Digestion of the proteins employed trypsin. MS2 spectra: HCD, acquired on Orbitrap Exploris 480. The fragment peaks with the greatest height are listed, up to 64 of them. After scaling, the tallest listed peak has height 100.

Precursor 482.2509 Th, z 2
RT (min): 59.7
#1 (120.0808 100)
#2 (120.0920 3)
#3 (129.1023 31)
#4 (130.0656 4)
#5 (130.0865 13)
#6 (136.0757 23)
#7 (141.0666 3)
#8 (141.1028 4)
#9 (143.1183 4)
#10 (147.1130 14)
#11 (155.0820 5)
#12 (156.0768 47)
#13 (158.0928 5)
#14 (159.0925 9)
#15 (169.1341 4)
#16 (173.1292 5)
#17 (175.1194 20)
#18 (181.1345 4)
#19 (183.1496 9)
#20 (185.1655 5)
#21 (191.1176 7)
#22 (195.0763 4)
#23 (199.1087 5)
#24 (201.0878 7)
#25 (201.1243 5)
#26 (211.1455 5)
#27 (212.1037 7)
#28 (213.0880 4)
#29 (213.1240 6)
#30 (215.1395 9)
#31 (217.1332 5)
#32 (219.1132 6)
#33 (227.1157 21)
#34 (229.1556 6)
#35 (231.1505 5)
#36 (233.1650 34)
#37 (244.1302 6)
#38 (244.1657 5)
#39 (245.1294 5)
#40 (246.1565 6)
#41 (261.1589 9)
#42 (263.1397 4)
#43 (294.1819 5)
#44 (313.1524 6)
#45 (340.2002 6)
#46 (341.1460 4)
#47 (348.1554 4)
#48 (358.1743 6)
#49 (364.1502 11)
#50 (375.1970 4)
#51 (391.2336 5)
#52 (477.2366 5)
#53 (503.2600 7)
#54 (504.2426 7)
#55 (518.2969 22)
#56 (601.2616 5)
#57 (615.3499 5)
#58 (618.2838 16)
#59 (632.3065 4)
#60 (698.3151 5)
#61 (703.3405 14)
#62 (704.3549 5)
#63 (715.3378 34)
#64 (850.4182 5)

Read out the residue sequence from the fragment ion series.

The 2+ precursor ion, m/z 482.2509, has neutral mass 962.487 Da.

Reading the y ions from the C-terminus, with water plus a proton (19.018) as the start:
y1 156.0768: +137.0590 = H
y2 227.1157: +71.0389 = A
y3 340.2002: +113.0845 = L/I
y4 503.2600: +163.0598 = Y
y5 632.3065: +129.0465 = E
y6 703.3405: +71.0340 = A
y7 850.4182: +147.0777 = F
What remains between the final y ion and the whole peptide (MH+)? 113.08 = L/I

matched_peptide = IFAEYLAH; calculated_mass = 962.486 Da. The masses do not tell L from I, so that choice is not read from the ladders.

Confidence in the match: very strong
Assigned peaks: imm(F) 120.0808, y1 156.0768, a2 233.1650, imm(Y) 136.0757, y2 227.1157, y6 703.3405, internal AEY 364.1502, b2 261.1589, internal FA-CO 191.1176, internal AE 201.0878, y4 503.2600, y3 340.2002, internal FA 219.1132, internal AEYL 477.2366, y7 850.4182, y5 632.3065, internal FAE 348.1554